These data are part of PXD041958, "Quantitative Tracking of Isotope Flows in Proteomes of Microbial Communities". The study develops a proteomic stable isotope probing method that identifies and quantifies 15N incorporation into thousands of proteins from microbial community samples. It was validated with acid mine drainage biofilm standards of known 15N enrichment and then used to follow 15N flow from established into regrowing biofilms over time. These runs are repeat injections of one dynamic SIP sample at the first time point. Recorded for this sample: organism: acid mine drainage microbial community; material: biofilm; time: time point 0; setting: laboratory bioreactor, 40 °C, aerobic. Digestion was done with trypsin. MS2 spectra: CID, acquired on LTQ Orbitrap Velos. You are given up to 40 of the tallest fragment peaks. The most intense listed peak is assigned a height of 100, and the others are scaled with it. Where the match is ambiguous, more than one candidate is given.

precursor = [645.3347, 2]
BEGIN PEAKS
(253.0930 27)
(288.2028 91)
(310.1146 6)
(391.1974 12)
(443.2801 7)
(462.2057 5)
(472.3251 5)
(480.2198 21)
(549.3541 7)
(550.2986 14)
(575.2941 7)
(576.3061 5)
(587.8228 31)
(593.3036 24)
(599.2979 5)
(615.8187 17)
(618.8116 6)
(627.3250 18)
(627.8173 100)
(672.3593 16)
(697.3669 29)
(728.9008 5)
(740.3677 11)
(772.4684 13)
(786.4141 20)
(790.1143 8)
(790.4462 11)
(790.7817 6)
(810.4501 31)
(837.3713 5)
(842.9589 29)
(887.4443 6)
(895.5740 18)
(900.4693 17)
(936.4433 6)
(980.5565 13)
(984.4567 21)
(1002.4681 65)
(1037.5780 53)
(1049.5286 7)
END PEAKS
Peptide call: DHGGLLFFDLR 99%
Modifications: none
Precursor error: -1.2 ppm
Explained intensity: 57%
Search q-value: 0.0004
Order not fixed by the main ion series: G4-L5, L10-R11
What each peak is: 253.0930 b2, 288.2028 y2, 310.1146 b3, 462.2057 b5-H2O, 480.2198 b5, 550.2986 y4, 575.2941 b6-H2O, 587.8228 y10^2+, 593.3036 b6, 697.3669 y5, 740.3677 b7, 810.4501 y6, 887.4443 b8, 980.5565 y8, 984.4567 b9-H2O, 1002.4681 b9, 1037.5780 y9